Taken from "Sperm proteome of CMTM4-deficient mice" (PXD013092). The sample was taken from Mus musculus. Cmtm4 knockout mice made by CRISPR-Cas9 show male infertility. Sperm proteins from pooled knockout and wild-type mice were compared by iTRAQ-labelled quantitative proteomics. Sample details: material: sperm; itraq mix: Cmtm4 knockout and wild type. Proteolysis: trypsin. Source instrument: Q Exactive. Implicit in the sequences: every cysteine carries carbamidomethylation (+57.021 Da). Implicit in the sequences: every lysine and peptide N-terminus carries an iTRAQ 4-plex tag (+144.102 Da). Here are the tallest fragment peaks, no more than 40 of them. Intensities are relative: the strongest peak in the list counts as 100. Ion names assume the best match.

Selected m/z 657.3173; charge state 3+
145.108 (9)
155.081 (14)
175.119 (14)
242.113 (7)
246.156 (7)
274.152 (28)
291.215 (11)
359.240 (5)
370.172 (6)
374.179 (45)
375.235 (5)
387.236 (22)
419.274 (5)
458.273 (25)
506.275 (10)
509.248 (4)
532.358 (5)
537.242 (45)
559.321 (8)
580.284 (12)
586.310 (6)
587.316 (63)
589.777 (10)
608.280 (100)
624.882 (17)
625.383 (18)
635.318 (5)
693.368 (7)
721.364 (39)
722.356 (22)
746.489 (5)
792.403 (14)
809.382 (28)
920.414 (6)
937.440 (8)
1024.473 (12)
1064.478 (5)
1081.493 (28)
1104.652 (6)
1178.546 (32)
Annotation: y1 (175.119); y3 (375.235); y4 (506.275); y5 (635.318); y6 (722.356); y7 (809.382); y8 (937.440); y9 (1024.473); y10 (1081.493); y11 (1178.546); y11^2 (589.777); b3 (374.179); b4 (537.242); b5 (608.280); b6 (721.364); b7 (792.403); y8-NH3 (920.414); a4 (509.248); a5 (580.284); a6 (693.368); int PG (155.081); int PGS (242.113); int PGSQ (370.172); cleaved tag (145.108)
Candidate sequences:
1. GGDYALAPGSQSSEMSLR [0.99]
Modifications: only the fixed ones; Calculated mass: 1968.9333 Da; Precursor mass error: -1.6 ppm; Explained intensity: 67%; Bond coverage: 14 of 17; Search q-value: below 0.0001; Neutral mass: 1968.930 Da